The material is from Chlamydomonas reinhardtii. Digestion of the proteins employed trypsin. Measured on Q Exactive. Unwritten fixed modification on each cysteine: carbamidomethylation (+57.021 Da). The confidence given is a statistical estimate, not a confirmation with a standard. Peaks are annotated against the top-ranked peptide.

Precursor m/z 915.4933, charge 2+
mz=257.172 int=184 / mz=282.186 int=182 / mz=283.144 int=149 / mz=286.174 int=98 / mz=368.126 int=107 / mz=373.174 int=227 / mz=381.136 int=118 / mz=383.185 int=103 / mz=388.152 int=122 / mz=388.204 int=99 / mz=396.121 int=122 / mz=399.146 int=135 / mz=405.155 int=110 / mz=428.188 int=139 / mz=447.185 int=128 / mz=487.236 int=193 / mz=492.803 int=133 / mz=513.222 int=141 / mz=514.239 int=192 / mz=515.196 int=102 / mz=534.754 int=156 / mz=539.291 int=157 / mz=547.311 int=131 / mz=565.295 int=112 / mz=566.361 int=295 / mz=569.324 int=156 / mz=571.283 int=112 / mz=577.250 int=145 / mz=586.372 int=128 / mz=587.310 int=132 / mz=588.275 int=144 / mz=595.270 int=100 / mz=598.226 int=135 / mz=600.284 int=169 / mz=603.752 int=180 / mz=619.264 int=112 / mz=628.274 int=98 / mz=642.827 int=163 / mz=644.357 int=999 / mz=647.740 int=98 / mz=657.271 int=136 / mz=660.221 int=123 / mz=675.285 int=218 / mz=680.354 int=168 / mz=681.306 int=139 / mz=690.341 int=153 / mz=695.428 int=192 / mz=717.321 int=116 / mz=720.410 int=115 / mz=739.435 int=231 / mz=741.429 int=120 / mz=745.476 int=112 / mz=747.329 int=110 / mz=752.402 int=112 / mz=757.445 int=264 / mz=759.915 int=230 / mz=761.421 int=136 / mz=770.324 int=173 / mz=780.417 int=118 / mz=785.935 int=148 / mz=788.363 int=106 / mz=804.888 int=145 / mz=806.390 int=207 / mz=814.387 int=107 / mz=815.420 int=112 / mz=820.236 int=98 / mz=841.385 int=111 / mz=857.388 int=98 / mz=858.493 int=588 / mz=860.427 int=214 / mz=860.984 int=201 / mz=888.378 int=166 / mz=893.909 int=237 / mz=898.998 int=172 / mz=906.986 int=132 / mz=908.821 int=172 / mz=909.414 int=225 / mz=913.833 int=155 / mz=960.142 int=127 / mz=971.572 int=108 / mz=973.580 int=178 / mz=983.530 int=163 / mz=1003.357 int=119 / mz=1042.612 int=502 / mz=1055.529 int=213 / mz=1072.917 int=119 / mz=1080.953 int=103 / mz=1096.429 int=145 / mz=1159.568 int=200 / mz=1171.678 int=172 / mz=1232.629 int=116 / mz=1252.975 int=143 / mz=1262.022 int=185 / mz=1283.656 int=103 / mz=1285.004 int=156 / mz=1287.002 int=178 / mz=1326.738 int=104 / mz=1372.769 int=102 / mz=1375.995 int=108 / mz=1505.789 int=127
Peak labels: y5 = 547.31 | y6 +P = 644.36 | y7 +L = 757.45 | y8 +T = 858.49 | y9 +L = 971.57 | y10 +A = 1042.61 | y11 +E = 1171.68 | y14^2 +CTA = 752.40 | b5 = 487.24 | b6 +T = 588.28 | b8 +AE = 788.36 | b13 = 1283.66 | y7-H2O = 739.44 | y13-NH3 = 1326.74 | b9-H2O = 841.39 | b11-H2O = 1055.53 | precursor-NH3^2 = 906.99 | int(ALT) = 286.17 | int(TAEA) = 373.17
Shortlist:
  AIAACTAEALTLPLDTAK - 0.99
Modifications: only the fixed ones | Formula: C79H136N20O27S | Calculated monoisotopic mass: 1828.9605 Da | Backbone bonds with an ion: 10 of 17 | Peptide ends: one end was not made by the enzyme | Order not shown by the fragments: A1-A4, L14-K18